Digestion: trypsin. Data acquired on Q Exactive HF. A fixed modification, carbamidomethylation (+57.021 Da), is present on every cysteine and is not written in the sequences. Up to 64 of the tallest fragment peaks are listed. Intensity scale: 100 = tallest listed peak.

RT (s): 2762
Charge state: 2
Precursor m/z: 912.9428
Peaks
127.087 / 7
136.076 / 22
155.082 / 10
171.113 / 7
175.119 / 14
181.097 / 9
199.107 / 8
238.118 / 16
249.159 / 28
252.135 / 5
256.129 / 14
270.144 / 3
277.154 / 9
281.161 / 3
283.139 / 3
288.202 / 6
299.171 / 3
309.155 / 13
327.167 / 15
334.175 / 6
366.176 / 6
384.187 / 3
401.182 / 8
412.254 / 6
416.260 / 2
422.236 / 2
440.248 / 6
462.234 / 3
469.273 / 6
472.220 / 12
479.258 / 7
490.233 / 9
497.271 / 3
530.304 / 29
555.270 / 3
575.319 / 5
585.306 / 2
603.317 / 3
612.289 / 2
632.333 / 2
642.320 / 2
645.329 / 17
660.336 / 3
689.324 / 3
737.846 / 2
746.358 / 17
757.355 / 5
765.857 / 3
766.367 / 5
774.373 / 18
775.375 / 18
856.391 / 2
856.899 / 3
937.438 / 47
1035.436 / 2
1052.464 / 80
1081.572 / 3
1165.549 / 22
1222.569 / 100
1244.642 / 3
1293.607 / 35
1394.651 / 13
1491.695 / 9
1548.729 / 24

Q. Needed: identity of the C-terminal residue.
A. That is arginine (R).

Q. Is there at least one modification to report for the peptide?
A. No, none to report.

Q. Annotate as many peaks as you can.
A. y1 +R (175.119), y2 +L (288.202), y3 +Q (416.260), y4 +N (530.304), y5 +D (645.329), y6 +E (774.373), y7 +Y (937.438), y8 +D (1052.464), y9 +I (1165.549), y10 +G (1222.569), y11 +A (1293.607), y12 +T (1394.651), y13 +P (1491.695), y13 2+ (746.358), y14 +G (1548.729), y15 2+ +Y (856.391), b2 +IY (277.154), b3 +G (334.175), b6 +PTA (603.317), b7 +G (660.336), y6-NH3 (757.355), y8-NH3 (1035.436), y12-NH3 2+ (689.324), y13-NH3 2+ (737.846), y14-H2O 2+ (765.857), b6-H2O (585.306), b7-H2O (642.320), a2 (249.159), a6 (575.319), internal-GP-CO (127.087), internal-GP (155.082), internal-GI (171.113), internal-PT-H2O (181.097), internal-PT (199.107), internal-GPT-H2O (238.118), internal-PTA-H2O (252.135), internal-GPT (256.129), internal-PTA (270.144), internal-GPTA (327.167), internal-PTAGI (440.248), immonium Y (136.076), y15 2+ iso1 (856.899)

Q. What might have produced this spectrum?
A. IYGPTAGIDYEDNQLR
Certainty: 99%

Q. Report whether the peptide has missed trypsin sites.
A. The peptide contains none.